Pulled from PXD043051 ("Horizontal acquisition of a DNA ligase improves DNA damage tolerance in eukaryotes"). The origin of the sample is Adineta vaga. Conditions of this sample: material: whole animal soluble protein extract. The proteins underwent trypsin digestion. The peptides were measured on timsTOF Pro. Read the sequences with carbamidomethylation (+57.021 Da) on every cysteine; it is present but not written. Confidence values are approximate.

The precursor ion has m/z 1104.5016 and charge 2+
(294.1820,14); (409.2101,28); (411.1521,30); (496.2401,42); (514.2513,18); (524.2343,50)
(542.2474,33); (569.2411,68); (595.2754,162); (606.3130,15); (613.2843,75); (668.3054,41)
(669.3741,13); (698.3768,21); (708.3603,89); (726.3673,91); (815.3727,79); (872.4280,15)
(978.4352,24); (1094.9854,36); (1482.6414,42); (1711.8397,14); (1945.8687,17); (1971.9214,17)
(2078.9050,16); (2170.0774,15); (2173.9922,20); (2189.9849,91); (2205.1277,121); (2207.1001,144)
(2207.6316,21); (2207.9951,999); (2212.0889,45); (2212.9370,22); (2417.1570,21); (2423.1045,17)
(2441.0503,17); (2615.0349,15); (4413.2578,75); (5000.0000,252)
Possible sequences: {"EPSDIAIFNNEYFVCDFK": "99%"}
PTMs: only the fixed ones; Chemical formula: C101H142N22O32S; Precursor neutral mass: 2206.989 Da; Stretches of unproven order: E1-I5, F8-E11, F17-K18
Ions assigned: parent 2207.9951, b6-H2O 595.2754, b7 726.3673, b7-H2O 708.3603, y6 815.3727, b6 613.2843, y4 569.2411, b5-H2O 524.2343, y11 1482.6414, y5 668.3054, b5 542.2474, b4-H2O 411.1521, y3 409.2101, y7 978.4352, a7 698.3768, a5 514.2513, y2 294.1820